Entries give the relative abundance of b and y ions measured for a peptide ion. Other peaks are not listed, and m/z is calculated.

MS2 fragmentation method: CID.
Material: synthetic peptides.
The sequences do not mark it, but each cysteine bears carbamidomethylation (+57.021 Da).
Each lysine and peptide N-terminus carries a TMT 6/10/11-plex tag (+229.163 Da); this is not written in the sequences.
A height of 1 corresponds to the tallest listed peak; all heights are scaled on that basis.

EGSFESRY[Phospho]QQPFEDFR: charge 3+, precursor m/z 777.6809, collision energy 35
-----
322.187 = 0.270 y_2
359.213 = 0.020 b_1
437.214 = 0.020 y_3
503.266 = 0.020 b_3
511.759 = 0.020 b_7^2
633.274 = 0.010 b_8^2
650.335 = 0.030 b_4
697.303 = 0.040 b_9^2
713.325 = 0.020 y_5
733.317 = 0.020 y_10^2
761.332 = 0.150 b_10^2
779.377 = 0.010 b_5
810.378 = 0.070 y_6
883.393 = 0.040 b_12^2
938.437 = 0.010 y_7
947.914 = 0.100 b_13^2
986.915 = 0.040 y_15^2
1005.428 = 1.000 b_14^2
1078.962 = 0.020 b_15^2
1521.657 = 0.020 b_10
-----

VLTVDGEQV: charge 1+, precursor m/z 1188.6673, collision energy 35
-----
442.323 = 0.192 b_2
543.370 = 0.231 b_3
642.439 = 0.192 b_4
757.466 = 1.000 b_5
814.487 = 0.096 b_6
860.436 = 0.019 y_8
943.530 = 0.327 b_7
1071.588 = 0.154 b_8
-----

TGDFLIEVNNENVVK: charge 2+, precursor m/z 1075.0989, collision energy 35
-----
331.218 = 0.030 b_1
376.276 = 0.330 y_1
388.239 = 0.040 b_2
475.344 = 0.300 y_2
503.266 = 1.000 b_3
572.830 = 0.010 y_8^2
574.413 = 0.080 y_3
650.335 = 0.310 b_4
688.456 = 0.270 y_4
763.419 = 0.700 b_5
817.498 = 0.120 y_5
876.503 = 0.690 b_6
931.541 = 0.250 y_6
1005.545 = 0.790 b_7
1045.584 = 0.560 y_7
1104.614 = 0.320 b_8
1144.652 = 0.440 y_8
1218.657 = 0.160 b_9
1273.695 = 0.640 y_9
1332.700 = 0.100 b_10
1386.779 = 0.370 y_10
1461.742 = 0.180 b_11
1499.863 = 0.150 y_11
1575.785 = 0.090 b_12
1646.932 = 0.560 y_12
1674.854 = 0.190 b_13
1761.958 = 0.020 y_13
1773.922 = 0.240 b_14
1818.980 = 0.040 y_14
-----

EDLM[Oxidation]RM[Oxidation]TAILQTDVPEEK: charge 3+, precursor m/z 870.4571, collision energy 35
-----
366.210 = 0.048 y_4^2
376.276 = 0.095 y_1
474.240 = 0.143 b_2
505.318 = 0.095 y_2
661.836 = 0.048 b_9^2
718.378 = 0.143 b_10^2
731.414 = 1.000 y_4
782.407 = 0.143 b_11^2
830.482 = 0.381 y_5
832.931 = 0.143 b_12^2
890.460 = 0.571 b_5
939.979 = 0.667 b_14^2
945.509 = 0.095 y_6
1046.557 = 0.143 y_7
1068.566 = 0.143 y_16^2
1174.615 = 0.048 y_8
-----

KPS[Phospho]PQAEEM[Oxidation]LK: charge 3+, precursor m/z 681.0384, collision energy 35
-----
294.218 = 0.540 b_1^2
318.701 = 0.020 y_3^2
342.744 = 0.030 b_2^2
376.276 = 0.520 y_1
426.243 = 0.330 b_3^2
447.744 = 0.020 y_5^2
474.770 = 0.030 b_4^2
483.262 = 0.040 y_6^2
489.360 = 0.340 y_2
538.799 = 0.330 b_5^2
547.292 = 0.030 y_7^2
574.318 = 0.290 b_6^2
587.428 = 1.000 b_1
595.818 = 0.750 y_8^2
636.395 = 0.540 y_3
638.839 = 0.400 b_7^2
684.481 = 0.020 b_2
703.360 = 0.290 b_8^2
727.844 = 0.410 y_10^2
765.438 = 0.200 y_4
776.878 = 0.100 b_9^2
833.420 = 0.130 b_10^2
851.479 = 0.090 b_3
894.480 = 0.280 y_5
948.532 = 0.070 b_4
965.518 = 0.220 y_6
1076.591 = 0.030 b_5
1093.576 = 0.010 y_7
1147.628 = 0.010 b_6
1190.629 = 0.680 y_8
1357.627 = 0.050 y_9
1454.680 = 0.100 y_10
-----

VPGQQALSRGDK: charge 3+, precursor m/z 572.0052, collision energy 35
-----
329.239 = 0.170 b_1
376.276 = 0.100 y_1
483.313 = 0.010 b_3
491.303 = 0.010 y_2
548.324 = 0.060 y_3
583.846 = 0.020 b_9^2
611.371 = 0.020 b_4
644.862 = 0.010 y_10^2
669.870 = 0.080 b_11^2
693.389 = 1.000 y_11^2
810.467 = 0.020 b_6
1010.583 = 0.040 b_8
1231.696 = 0.010 y_9
-----

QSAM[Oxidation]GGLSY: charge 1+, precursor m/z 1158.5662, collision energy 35
-----
358.229 = 0.174 b_1
445.261 = 0.233 b_2
516.298 = 0.453 b_3
643.276 = 0.012 y_6
663.333 = 0.233 b_4
720.355 = 0.116 b_5
777.376 = 0.291 b_6
801.345 = 0.047 y_8
890.460 = 1.000 b_7
977.492 = 0.930 b_8
-----

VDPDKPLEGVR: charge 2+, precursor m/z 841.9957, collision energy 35
-----
329.239 = 0.070 b_1
331.209 = 0.070 y_3
444.266 = 0.500 b_2
514.327 = 0.490 y_7^2
571.840 = 0.010 y_8^2
573.336 = 0.010 y_5
612.374 = 0.020 b_7^2
620.367 = 1.000 y_9^2
656.345 = 0.500 b_4
670.388 = 0.100 y_6
676.895 = 0.030 b_8^2
677.880 = 0.040 y_10^2
754.940 = 0.050 b_10^2
1013.603 = 0.050 b_5
1027.646 = 0.630 y_7
1142.673 = 0.010 y_8
1223.740 = 0.010 b_7
1239.726 = 0.510 y_9
1352.783 = 0.070 b_8
1354.753 = 0.040 y_10
1508.872 = 0.030 b_10
-----

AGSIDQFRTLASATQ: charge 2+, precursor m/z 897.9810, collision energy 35
-----
301.207 = 0.050 b_1
358.229 = 0.020 b_2
445.261 = 0.090 b_3
552.804 = 0.050 b_8^2
558.345 = 0.100 b_4
590.314 = 0.020 y_6
603.327 = 0.040 b_9^2
619.312 = 0.010 y_11^2
659.869 = 0.100 b_10^2
673.372 = 0.940 b_5
691.362 = 0.020 y_7
695.388 = 0.140 b_11^2
719.370 = 0.020 y_13^2
738.904 = 0.210 b_12^2
747.881 = 0.030 y_14^2
774.423 = 0.210 b_13^2
801.430 = 0.110 b_6
824.946 = 1.000 b_14^2
847.463 = 0.140 y_8
948.499 = 0.070 b_7
994.532 = 0.080 y_9
1104.600 = 0.150 b_8
1122.590 = 0.690 y_10
1205.648 = 0.010 b_9
1237.617 = 0.110 y_11
1318.732 = 0.050 b_10
1350.701 = 0.030 y_12
1389.769 = 0.040 b_11
1437.733 = 0.030 y_13
1476.801 = 0.020 b_12
1494.755 = 0.120 y_14
1547.838 = 0.040 b_13
1648.886 = 0.050 b_14
-----

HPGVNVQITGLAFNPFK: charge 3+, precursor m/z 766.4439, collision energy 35
-----
310.702 = 0.010 y_3^2
367.229 = 0.060 b_1
376.276 = 0.050 y_1
417.245 = 0.020 b_6^2
481.274 = 0.100 b_7^2
523.344 = 0.040 y_2
537.817 = 0.110 b_8^2
588.340 = 0.050 b_9^2
612.353 = 0.020 y_9^2
616.851 = 0.240 b_10^2
620.372 = 0.600 b_4
673.393 = 0.280 b_11^2
708.912 = 0.810 b_12^2
734.415 = 0.260 b_5
782.446 = 0.210 b_13^2
833.483 = 0.030 b_6
839.467 = 1.000 b_14^2
881.508 = 0.260 y_5
887.994 = 0.030 b_15^2
952.545 = 0.150 y_6
961.542 = 0.070 b_7
966.051 = 0.010 y_16^2
1065.629 = 0.020 y_7
1074.626 = 0.030 b_8
1122.651 = 0.030 y_8
1223.699 = 0.020 y_9
-----

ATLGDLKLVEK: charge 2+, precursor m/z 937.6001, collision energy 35
-----
301.207 = 0.100 b_1
376.276 = 1.000 y_1
402.255 = 0.160 b_2
505.318 = 0.220 y_2
515.339 = 0.010 b_3
537.868 = 0.030 y_5^2
572.361 = 0.100 b_4
579.368 = 0.200 b_7^2
594.410 = 0.430 y_6^2
604.387 = 0.200 y_3
635.910 = 0.090 b_8^2
680.434 = 0.070 y_8^2
685.445 = 0.210 b_9^2
687.387 = 0.460 b_5
717.471 = 0.180 y_4
736.976 = 0.150 y_9^2
749.966 = 0.340 b_10^2
787.500 = 0.260 y_10^2
800.472 = 0.130 b_6
1074.729 = 0.230 y_5
1157.729 = 0.140 b_7
1187.813 = 0.360 y_6
1270.813 = 0.220 b_8
1302.840 = 0.070 y_7
1359.861 = 0.130 y_8
1369.882 = 0.140 b_9
1472.945 = 0.100 y_9
1498.925 = 0.510 b_10
1573.993 = 0.060 y_10
-----

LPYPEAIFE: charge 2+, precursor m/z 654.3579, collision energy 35
-----
295.129 = 0.588 y_2
343.254 = 0.238 b_1
408.213 = 0.064 y_3
440.307 = 0.032 b_2
479.250 = 0.064 y_4
603.370 = 0.191 b_3
608.293 = 0.064 y_5
705.345 = 0.143 y_6
829.466 = 0.048 b_5
900.503 = 0.191 b_6
965.461 = 0.079 y_8
1013.587 = 1.000 b_7
1160.655 = 0.032 b_8
-----